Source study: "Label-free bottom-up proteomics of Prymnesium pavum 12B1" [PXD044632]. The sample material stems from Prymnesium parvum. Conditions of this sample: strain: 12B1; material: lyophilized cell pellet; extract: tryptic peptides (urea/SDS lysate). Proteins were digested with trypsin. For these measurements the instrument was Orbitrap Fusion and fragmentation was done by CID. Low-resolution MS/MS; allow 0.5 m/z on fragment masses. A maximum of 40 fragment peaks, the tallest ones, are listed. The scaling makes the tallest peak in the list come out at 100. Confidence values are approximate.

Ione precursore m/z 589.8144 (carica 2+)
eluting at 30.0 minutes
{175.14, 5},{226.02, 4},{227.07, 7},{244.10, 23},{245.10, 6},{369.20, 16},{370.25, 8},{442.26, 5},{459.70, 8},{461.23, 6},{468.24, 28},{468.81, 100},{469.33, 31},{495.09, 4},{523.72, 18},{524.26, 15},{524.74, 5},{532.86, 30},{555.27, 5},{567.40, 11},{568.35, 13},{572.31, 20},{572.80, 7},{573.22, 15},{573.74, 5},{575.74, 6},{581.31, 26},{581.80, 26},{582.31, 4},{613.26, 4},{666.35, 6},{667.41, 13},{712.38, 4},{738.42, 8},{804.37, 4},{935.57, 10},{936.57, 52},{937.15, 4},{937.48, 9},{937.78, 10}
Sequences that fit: {"DQPTAVVVGHR": "99%"}
Intensity explained: 25% | Cleavages seen: 7 of 10 | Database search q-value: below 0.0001 | From protein: cGMP-dependent protein kinase (AB1Y20_012674, A0AB34ILH4) | Location: 475-485 | Organism: Prymnesium parvum
Peak labels: 468.24 = y4 | 581.80 = p-NH3 2+ | 244.10 = b2 | 369.20 = y3 | 567.40 = y5 | 935.57 = y9 | 227.07 = b2-NH3 | 666.35 = y6 | 175.14 = y1 | 442.26 = b4 | 495.09 = b5-H2O | 226.02 = b2-H2O